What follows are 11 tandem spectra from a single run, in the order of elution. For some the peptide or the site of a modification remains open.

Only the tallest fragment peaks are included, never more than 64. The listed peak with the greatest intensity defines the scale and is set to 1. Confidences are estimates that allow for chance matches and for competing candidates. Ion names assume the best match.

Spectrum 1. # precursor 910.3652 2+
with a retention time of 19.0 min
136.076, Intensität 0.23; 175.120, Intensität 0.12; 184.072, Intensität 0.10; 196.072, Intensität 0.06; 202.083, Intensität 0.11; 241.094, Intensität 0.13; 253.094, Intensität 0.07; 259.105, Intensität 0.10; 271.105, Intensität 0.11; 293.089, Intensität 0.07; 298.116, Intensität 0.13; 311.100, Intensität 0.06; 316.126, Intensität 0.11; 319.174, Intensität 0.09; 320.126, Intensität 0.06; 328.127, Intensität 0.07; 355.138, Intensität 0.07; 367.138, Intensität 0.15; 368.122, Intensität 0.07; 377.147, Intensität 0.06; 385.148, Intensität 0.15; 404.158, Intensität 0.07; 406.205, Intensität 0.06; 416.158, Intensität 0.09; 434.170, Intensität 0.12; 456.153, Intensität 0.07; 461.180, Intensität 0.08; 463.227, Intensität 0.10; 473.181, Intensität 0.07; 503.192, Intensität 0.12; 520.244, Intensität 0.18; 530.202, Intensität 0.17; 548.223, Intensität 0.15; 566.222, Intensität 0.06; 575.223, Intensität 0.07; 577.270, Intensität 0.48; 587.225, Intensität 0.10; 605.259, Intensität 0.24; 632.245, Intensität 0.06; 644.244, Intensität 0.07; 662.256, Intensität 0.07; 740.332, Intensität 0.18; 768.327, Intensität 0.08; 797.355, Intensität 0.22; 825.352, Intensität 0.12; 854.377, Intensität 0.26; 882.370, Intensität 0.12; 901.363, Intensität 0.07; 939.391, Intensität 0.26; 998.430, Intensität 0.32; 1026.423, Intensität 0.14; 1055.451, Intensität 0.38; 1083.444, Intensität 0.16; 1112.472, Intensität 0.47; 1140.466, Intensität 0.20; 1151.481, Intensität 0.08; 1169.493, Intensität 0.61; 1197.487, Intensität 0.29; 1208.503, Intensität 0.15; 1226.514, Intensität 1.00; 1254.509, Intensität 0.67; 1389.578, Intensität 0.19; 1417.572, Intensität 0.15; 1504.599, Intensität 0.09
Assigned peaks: no assignments
Sequence: unknown
Measured neutral mass: 1818.716 Da

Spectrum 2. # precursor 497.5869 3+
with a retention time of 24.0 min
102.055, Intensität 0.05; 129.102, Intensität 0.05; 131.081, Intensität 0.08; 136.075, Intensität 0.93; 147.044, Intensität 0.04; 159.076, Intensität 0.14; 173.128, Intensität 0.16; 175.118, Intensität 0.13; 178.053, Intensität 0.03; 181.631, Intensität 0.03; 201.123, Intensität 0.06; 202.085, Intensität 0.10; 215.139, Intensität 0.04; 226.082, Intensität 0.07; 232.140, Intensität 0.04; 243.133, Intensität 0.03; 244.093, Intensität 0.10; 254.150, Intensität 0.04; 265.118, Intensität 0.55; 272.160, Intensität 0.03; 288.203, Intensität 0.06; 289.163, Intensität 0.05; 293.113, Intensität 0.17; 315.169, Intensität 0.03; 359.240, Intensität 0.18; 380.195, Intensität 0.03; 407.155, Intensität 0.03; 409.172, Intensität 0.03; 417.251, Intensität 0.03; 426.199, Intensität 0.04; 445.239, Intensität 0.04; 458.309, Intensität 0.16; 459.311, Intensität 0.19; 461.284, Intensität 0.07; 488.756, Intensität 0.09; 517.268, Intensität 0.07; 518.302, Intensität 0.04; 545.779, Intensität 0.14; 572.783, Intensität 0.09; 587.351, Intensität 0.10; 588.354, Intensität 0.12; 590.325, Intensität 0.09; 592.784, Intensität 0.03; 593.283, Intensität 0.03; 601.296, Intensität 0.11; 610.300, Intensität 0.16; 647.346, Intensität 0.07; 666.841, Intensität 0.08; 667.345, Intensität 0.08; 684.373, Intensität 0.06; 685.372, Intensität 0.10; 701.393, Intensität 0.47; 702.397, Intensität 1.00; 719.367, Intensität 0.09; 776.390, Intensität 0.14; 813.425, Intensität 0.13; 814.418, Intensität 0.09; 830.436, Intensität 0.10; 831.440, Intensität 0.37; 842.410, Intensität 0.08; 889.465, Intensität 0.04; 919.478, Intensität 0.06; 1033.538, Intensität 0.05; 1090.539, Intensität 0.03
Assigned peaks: 175.118 y1; 232.140 y2; 417.251 y3; 518.302 y4; 647.346 y5; 776.390 y6; 889.465 y7; 445.239 y7(2+); 488.756 y8(2+); 1090.539 y9; 545.779 y9(2+); 610.300 y10(2+); 666.841 y11(2+); 159.076 b2; 272.160 b3; 315.169 y5-H2O(2+); 601.296 y10-H2O(2+); 254.150 b3-H2O; 131.081 a2; 102.055 imm E; 667.345 y11(2+) 13C
Sequence: ASLENSLEETK(+57.02)GR
Est. probability: 50%
Close rivals: ASLENSLEE(+57.02)TKGR [15%]; ASLENSLE(+57.02)ETKGR [10%]
The doubt is over which residue is modified.
Measured neutral mass: 1489.739 Da

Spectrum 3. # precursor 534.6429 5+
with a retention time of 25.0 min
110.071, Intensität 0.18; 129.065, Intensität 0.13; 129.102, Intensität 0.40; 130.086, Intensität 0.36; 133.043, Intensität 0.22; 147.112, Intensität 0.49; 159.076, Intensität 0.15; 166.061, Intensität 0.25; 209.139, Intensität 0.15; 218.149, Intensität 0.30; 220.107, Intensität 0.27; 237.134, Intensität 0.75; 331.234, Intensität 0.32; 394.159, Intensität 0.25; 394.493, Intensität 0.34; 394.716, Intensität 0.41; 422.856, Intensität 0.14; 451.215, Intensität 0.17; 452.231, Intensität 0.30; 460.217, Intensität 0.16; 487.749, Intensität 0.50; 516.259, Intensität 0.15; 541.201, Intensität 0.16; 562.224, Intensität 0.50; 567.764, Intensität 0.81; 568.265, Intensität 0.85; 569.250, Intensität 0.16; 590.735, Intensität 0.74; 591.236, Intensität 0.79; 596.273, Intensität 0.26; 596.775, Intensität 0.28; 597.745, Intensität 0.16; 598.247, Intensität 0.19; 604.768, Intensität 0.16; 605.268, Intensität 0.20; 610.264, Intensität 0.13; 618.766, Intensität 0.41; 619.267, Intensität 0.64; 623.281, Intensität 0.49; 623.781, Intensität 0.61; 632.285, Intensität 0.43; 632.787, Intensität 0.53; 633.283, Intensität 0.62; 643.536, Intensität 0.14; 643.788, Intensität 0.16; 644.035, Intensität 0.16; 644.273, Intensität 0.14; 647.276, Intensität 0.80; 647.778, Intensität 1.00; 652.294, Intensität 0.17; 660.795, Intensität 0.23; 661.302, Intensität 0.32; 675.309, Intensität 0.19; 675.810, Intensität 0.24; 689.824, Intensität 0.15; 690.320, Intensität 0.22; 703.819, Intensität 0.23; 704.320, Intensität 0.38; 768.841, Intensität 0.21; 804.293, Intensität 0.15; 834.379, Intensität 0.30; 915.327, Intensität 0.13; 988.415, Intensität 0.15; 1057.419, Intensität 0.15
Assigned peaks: 147.112 y1; 218.149 y2; 331.234 y3; 394.716 y7(2+); 452.231 y8(2+); 487.749 y9(2+); 567.764 y10(2+); 632.285 y11(2+); 237.134 b2; 590.735 b9(2+); 394.159 b9(3+); 647.276 b10(2+); 703.819 b11(2+); 129.102 y1-H2O; 130.086 y1-NH3; 623.281 y11-H2O(2+); 209.139 a2; 110.071 imm H; 133.043 imm C(cam); 394.493 b9(3+) 13C; 568.265 y10(2+) 13C; 591.236 b9(2+) 13C; 623.781 y11-H2O(2+) 13C; 632.787 y11(2+) 13C; 633.283 y11(2+) 13C2; 647.778 b10(2+) 13C; 704.320 b11(2+) 13C
Sequence: VHKEC(+57.02)C(+57.02)H(+57.02)GDLLEC(+57.02)ADDRADLAK
Est. probability: 25%
Close rivals: VHKEC(+57.02)C(+57.02)HGD(+57.02)LLEC(+57.02)ADDRADLAK [15%]; VHKE(+57.02)C(+57.02)C(+57.02)HGDLLEC(+57.02)ADDRADLAK [15%]; VHKEC(+57.02)C(+57.02)HGDLLE(+57.02)C(+57.02)ADDRADLAK [10%]
The doubt is over which residue is modified.
Measured neutral mass: 2668.178 Da

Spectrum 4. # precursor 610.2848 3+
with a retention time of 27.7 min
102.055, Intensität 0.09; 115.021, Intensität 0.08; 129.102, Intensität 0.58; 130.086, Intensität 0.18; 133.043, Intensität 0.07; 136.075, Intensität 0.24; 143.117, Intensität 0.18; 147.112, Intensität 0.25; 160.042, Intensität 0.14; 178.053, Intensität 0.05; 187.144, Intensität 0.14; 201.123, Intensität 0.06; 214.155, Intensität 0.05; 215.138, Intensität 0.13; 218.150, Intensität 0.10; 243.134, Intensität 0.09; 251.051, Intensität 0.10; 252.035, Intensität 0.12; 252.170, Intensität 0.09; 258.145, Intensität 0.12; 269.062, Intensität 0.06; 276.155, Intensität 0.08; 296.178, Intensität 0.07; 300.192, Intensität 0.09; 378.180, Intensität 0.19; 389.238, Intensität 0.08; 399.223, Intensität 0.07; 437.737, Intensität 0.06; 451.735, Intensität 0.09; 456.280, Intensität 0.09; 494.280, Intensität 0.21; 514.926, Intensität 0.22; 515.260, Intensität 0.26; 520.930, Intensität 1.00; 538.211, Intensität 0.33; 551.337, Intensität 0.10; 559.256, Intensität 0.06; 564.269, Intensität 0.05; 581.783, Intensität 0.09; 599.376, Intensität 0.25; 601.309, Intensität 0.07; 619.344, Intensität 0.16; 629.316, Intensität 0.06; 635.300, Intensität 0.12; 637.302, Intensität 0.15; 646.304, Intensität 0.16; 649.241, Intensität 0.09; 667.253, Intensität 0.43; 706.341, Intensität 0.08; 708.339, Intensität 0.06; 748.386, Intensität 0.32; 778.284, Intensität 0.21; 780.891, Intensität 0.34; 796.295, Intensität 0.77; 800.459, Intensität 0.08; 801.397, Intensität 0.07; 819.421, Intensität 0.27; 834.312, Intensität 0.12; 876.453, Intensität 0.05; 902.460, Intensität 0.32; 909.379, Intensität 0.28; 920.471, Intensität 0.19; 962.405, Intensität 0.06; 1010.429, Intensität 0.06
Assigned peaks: 147.112 y1; 218.150 y2; 378.180 y3; 538.211 y4; 667.253 y5; 796.295 y6; 909.379 y7; 1010.429 y8; 456.280 b4; 619.344 b5; 748.386 b6; 819.421 b7; 920.471 b8; 129.102 y1-H2O; 130.086 y1-NH3; 201.123 y2-NH3; 649.241 y5-H2O; 778.284 y6-H2O; 902.460 b8-H2O; 451.735 b8-H2O(2+); 187.144 TL-CO internal; 214.155 AK(+14.02) internal; 215.138 TL internal; 243.134 LE internal; 564.269 K(+14.02)EYE internal; 102.055 imm E; 133.043 imm C(cam); 136.075 imm Y
Sequence: LAK(+14.02)EYEATLEEC(+57.02)C(+57.02)AK
Est. probability: 55%
Close rivals: LAKE(+14.02)YEATLEEC(+57.02)C(+57.02)AK [30%]
The doubt is over which residue is modified.
From protein: Albumin (ALB, P02769)
Measured neutral mass: 1827.833 Da

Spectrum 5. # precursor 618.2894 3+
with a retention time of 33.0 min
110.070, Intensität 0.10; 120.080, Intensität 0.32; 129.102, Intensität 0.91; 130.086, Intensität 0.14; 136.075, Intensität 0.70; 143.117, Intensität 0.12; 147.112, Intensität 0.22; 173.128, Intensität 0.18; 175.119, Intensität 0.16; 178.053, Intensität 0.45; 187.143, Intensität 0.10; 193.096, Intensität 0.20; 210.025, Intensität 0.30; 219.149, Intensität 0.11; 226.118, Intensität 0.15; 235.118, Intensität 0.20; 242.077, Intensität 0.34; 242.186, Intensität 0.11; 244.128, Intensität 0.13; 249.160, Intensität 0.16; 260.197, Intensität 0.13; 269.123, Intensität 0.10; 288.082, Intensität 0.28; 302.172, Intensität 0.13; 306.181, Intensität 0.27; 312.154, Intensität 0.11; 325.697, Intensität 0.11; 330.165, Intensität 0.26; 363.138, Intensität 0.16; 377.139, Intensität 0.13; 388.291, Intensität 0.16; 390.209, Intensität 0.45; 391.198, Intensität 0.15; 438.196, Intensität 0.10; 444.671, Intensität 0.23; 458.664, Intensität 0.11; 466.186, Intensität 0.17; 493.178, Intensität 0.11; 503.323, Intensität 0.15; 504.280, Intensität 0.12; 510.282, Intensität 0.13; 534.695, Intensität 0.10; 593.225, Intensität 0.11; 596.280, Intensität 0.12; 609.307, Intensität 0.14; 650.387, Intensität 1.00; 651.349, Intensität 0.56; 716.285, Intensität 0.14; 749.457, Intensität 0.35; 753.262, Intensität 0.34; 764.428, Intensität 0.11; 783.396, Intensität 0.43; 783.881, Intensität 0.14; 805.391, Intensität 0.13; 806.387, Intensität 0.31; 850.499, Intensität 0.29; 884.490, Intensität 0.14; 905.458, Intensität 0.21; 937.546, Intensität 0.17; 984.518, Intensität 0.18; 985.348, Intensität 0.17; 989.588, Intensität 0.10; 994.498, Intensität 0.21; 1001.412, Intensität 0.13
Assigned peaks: 147.112 y1; 260.197 y2; 388.291 y3; 503.323 y4; 650.387 y5; 325.697 y5(2+); 749.457 y6; 850.499 y7; 937.546 y8; 783.396 y13(2+); 288.082 b2; 593.225 b5; 753.262 b6; 377.139 b6(2+); 458.664 b7(2+); 129.102 y1-H2O; 130.086 y1-NH3; 242.186 y2-H2O; 985.348 b8-H2O; 493.178 b8-H2O(2+); 391.198 FDK internal; 466.186 PHAC(+57.02) internal; 504.280 FDKL internal; 716.285 PHAC(+57.02)YS internal; 110.070 imm H; 120.080 imm F; 136.075 imm Y
Sequence: (+57.02)-DDPHAC(+57.02)YSTVFDKLK
Est. probability: 30%
Close rivals: DD(+57.02)PHAC(+57.02)YSTVFDKLK [25%]; D(+57.02)DPHAC(+57.02)YSTVFDKLK [20%]
The doubt is over which residue is modified.
Measured neutral mass: 1851.846 Da

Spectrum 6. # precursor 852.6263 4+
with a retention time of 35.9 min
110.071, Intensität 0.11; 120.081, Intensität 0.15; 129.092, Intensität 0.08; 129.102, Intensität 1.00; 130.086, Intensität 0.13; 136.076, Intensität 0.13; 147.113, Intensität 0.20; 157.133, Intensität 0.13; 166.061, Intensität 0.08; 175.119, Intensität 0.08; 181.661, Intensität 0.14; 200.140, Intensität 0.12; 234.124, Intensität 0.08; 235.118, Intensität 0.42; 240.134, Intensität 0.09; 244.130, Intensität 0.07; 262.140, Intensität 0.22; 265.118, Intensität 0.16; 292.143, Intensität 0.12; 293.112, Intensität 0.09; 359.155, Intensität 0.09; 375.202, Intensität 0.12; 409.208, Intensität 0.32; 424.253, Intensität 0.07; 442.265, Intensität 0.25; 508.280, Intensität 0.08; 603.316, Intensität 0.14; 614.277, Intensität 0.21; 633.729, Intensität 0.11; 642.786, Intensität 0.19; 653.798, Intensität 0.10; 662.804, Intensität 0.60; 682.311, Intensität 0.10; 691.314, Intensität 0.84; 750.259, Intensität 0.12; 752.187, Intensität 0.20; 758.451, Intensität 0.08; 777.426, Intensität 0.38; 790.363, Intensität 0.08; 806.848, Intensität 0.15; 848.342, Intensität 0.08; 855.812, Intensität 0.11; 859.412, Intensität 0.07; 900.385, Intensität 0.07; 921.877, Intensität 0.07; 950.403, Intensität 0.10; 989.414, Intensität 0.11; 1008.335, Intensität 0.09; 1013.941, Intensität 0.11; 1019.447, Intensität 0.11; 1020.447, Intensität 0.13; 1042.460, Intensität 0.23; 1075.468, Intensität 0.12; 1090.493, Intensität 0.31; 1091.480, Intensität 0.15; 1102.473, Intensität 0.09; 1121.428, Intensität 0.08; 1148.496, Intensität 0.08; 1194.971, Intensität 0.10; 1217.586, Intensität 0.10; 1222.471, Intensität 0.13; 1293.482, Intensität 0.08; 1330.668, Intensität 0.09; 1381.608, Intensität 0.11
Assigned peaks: 147.113 y1; 262.140 y2; 409.208 y3; 508.280 y4; 859.412 y7; 1019.447 y8; 1090.493 y9; 642.786 y10(2+); 1381.608 y11; 691.314 y11(2+); 1194.971 y19(2+); 989.414 y24(3+); 442.265 b4; 1013.941 b17(2+); 129.102 y1-H2O; 130.086 y1-NH3; 244.130 y2-H2O; 682.311 y11-H2O(2+); 424.253 b4-H2O; 157.133 a2; 359.155 KDD internal; 110.071 imm H; 120.081 imm F; 136.076 imm Y; 1020.447 y8 13C
Sequence: LAKEYEATLEEC(+57.02)C(+57.02)AKDDPH(+57.02)AC(+57.02)YSTVFDK
Est. probability: 25%
Measured neutral mass: 3406.476 Da

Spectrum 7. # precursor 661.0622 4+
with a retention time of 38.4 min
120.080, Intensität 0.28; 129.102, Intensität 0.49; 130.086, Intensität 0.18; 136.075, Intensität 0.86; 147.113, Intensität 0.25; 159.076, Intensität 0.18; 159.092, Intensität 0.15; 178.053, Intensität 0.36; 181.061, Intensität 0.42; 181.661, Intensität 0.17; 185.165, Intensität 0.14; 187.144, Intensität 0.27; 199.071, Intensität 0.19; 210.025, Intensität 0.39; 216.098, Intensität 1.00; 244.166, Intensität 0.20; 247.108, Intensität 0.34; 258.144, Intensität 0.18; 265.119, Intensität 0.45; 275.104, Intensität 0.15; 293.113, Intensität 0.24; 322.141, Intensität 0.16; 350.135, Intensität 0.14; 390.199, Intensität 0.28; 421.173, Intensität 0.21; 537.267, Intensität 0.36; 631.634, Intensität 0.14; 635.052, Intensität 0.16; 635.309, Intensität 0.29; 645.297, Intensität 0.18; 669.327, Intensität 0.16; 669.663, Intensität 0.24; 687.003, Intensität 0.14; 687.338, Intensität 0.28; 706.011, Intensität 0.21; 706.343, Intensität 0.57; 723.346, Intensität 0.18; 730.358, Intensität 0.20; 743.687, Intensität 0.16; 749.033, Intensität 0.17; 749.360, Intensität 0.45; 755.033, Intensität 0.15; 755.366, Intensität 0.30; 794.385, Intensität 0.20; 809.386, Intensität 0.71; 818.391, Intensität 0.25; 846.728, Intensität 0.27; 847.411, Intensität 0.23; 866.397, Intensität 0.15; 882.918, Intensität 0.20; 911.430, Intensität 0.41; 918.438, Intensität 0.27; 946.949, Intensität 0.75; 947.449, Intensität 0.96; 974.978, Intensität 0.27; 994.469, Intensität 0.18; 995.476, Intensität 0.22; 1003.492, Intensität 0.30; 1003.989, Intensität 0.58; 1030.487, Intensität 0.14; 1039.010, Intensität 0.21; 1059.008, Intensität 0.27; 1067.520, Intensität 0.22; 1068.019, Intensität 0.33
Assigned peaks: 147.113 y1; 390.199 y3; 537.267 y4; 723.346 y5; 794.385 y6; 994.469 y8; 818.391 y13(2+); 911.430 y14(2+); 946.949 y15(2+); 631.634 y15(3+); 1003.492 y16(2+); 669.327 y16(3+); 1067.520 y17(2+); 755.033 y18(3+); 809.386 y19(3+); 216.098 b2; 129.102 y1-H2O; 130.086 y1-NH3; 258.144 y2-H2O; 1059.008 y17-NH3(2+); 199.071 b2-NH3; 265.119 YE-CO internal; 275.104 YE-H2O internal; 293.113 YE internal; 421.173 QYE internal; 120.080 imm F; 136.075 imm Y; 159.092 imm W; 669.663 y16(3+) 13C; 755.366 y18(3+) 13C; 947.449 y15(2+) 13C; 1003.989 y16(2+) 13C; 1068.019 y17(2+) 13C
Sequence: SQYEQLAE(+57.02)QNRKDAEAWFNEK
Est. probability: 45%
Close rivals: SQYEQLAEQNRKD(+57.02)AEAWFNEK [15%]; SQYEQLAEQNRK(+57.02)DAEAWFNEK [5%]; SQYE(+57.02)QLAEQNRKDAEAWFNEK [5%]
The doubt is over which residue is modified.
Measured neutral mass: 2640.220 Da

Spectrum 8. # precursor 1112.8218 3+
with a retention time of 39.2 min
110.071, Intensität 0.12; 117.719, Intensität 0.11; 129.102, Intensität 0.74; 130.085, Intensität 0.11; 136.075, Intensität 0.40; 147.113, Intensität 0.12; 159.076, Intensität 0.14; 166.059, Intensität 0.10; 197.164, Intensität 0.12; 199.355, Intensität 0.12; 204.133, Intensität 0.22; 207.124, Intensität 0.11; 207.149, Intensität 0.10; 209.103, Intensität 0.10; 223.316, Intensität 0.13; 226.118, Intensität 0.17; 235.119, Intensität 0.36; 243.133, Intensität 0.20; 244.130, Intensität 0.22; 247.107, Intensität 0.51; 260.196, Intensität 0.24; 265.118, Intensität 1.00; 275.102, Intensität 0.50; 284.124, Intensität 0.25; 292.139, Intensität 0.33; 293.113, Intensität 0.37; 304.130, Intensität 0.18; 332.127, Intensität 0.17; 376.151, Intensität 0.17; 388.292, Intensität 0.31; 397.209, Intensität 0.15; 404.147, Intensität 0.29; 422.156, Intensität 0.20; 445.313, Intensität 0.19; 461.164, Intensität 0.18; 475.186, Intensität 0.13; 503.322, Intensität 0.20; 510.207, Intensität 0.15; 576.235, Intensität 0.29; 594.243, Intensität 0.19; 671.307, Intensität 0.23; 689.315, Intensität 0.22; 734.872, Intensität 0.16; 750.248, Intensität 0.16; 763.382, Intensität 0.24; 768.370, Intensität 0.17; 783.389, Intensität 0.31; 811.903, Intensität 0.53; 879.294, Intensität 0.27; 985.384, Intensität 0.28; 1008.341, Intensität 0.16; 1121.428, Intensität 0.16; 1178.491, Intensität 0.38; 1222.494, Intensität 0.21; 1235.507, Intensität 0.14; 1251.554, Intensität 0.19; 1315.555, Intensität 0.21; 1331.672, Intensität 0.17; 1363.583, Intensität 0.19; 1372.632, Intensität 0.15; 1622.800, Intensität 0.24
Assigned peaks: 147.113 y1; 260.196 y2; 388.292 y3; 503.322 y4; 1331.672 y11; 763.382 y12(2+); 1622.800 y13; 811.903 y13(2+); 1315.555 y21(2+); 293.113 b2; 422.156 b3; 594.243 b5; 129.102 y1-H2O; 130.085 y1-NH3; 1363.583 y22-NH3(2+); 275.102 b2-H2O; 404.147 b3-H2O; 475.186 b4-H2O; 576.235 b5-H2O; 689.315 b6-H2O; 265.118 a2; 243.133 LE internal; 244.130 KD internal; 292.139 PH(+57.02) internal; 110.071 imm H; 136.075 imm Y
Sequence: EYEATLEEC(+57.02)C(+57.02)AKDDPH(+57.02)AC(+57.02)YSTVFDKLK
Est. probability: 35%
Measured neutral mass: 3335.444 Da

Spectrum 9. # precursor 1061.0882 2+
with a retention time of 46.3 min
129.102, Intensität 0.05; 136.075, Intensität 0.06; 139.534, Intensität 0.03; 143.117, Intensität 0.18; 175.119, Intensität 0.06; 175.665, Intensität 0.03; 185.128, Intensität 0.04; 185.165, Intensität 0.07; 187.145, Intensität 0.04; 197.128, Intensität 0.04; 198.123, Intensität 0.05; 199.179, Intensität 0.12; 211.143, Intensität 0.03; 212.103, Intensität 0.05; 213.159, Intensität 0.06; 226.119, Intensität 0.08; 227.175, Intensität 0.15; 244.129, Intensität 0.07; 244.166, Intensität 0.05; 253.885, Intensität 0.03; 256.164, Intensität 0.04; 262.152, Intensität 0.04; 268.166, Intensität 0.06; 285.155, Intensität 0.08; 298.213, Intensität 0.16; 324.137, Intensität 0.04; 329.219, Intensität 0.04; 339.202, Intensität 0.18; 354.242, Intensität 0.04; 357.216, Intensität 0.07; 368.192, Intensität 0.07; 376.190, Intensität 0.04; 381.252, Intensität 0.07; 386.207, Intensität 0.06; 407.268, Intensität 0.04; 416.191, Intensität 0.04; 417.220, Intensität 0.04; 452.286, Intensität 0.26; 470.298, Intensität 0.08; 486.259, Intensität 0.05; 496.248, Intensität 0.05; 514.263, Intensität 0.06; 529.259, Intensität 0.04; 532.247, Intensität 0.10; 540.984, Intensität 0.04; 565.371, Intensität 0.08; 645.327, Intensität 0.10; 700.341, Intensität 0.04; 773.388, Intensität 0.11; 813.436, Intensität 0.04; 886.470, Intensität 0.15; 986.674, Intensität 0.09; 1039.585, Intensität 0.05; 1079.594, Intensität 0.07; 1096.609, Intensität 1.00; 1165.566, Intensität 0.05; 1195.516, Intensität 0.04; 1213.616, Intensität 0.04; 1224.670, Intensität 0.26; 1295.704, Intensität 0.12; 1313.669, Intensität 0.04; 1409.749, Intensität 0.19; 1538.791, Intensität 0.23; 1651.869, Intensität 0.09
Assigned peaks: 175.119 y1; 532.247 y4; 645.327 y5; 773.388 y6; 886.470 y7; 1096.609 y9; 1224.670 y10; 1295.704 y11; 1409.749 y12; 1538.791 y13; 1651.869 y14; 227.175 b2; 298.213 b3; 470.298 b5; 452.286 b5-H2O; 565.371 b6-H2O; 199.179 a2; 185.128 IA internal; 198.123 QP-CO internal; 211.143 PI internal; 226.119 QP internal; 244.129 AAT internal; 256.164 IAA internal; 339.202 QPI internal; 357.216 IAAT internal
Sequence: IIAATIENAQPILQID(+57.02)NAR
Est. probability: 45%
Measured neutral mass: 2120.162 Da

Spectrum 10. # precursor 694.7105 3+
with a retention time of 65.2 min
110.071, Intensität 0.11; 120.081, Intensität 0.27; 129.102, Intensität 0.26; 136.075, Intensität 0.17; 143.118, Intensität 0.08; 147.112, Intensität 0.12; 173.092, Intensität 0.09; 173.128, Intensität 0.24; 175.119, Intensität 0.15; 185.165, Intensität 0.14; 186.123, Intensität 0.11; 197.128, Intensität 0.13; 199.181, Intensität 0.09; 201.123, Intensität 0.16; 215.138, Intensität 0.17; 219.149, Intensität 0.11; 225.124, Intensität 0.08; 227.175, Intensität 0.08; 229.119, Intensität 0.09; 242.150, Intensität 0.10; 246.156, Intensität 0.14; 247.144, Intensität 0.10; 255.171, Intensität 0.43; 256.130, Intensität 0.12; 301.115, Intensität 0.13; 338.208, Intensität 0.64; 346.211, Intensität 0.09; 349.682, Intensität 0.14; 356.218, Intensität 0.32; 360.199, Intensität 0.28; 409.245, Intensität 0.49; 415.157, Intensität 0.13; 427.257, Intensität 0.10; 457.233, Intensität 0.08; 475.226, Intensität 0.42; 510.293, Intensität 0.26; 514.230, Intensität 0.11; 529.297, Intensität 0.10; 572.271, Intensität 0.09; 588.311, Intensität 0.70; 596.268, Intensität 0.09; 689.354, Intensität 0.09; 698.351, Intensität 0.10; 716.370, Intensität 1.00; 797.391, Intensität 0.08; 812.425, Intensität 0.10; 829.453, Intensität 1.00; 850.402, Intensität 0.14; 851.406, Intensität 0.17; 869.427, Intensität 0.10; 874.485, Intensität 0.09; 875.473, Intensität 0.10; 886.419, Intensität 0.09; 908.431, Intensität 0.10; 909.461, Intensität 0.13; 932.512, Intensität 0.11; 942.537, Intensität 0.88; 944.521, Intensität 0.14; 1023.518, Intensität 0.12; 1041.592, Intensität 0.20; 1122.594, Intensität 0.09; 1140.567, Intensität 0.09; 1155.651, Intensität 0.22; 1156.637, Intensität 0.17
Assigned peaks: 175.119 y1; 246.156 y2; 360.199 y3; 475.226 y4; 588.311 y5; 716.370 y6; 829.453 y7; 942.537 y8; 1155.651 y10; 255.171 b2; 356.218 b3; 427.257 b4; 349.682 y6-H2O(2+); 812.425 y7-NH3; 338.208 b3-H2O; 409.245 b4-H2O; 510.293 b5-H2O; 909.461 b9-H2O; 1023.518 b10-H2O; 227.175 a2; 173.092 TA internal; 173.128 TV-CO internal; 197.128 LT-H2O internal; 201.123 TV internal; 215.138 LT internal; 229.119 ID internal; 242.150 LQ internal; 301.115 DNA internal; 415.157 DNAN internal
Sequence: (+27.99)-ILTATVDNANVLLQIDNAR
Est. probability: 90%
Share of listed intensity explained: 68%
From protein: Keratin, type I cytoskeletal 14 (KRT14, P02533)
Measured neutral mass: 2081.110 Da
Order not fixed by the main ion series: I1-L2, T5-A9, N10-V11

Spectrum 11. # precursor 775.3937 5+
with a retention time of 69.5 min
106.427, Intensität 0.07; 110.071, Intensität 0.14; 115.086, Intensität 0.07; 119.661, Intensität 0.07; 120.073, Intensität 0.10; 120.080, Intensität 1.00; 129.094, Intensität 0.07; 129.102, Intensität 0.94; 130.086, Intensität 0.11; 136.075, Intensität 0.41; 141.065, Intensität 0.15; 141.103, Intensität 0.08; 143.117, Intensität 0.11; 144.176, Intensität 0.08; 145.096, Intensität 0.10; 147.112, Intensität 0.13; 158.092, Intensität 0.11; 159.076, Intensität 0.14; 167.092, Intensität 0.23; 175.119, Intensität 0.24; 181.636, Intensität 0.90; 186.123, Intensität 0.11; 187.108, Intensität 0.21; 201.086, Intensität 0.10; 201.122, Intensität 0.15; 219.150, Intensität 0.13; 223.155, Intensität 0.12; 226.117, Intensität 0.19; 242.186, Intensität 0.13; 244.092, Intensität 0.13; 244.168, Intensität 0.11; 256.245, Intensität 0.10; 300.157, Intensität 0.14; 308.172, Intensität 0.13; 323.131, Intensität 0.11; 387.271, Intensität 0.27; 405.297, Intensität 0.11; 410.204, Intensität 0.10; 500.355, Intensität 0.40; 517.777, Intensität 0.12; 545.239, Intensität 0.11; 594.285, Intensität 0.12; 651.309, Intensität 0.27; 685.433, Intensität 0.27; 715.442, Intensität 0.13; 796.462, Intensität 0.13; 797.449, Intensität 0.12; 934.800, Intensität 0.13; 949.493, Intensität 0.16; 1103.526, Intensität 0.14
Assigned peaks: 175.119 y1; 387.271 y3; 500.355 y4; 685.433 y6; 308.172 b2; 651.309 b5; 158.092 y1-NH3; 796.462 y7-NH3; 167.092 a1; 300.157 LGE internal; 110.071 imm H; 120.080 imm F; 136.075 imm Y
Sequence: H(+57.02)LVDEPQNLIKQNC(+57.02)DQFEKLGEYGFQNALIVR
Est. probability: 20%
Close rivals: (+57.02)-HLVDEPQNLIKQNC(+57.02)DQFEKLGEYGFQNALIVR [20%]
The doubt is over which residue is modified.
Measured neutral mass: 3871.932 Da

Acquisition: The sample was sourced from Mus musculus. Sample details: material: keratinocytes; genotype: Cre-inducible TurboID-MAP3K1 transgenic. Enzyme: trypsin. Tandem mass spectra were obtained on Orbitrap Eclipse by means of HCD fragmentation.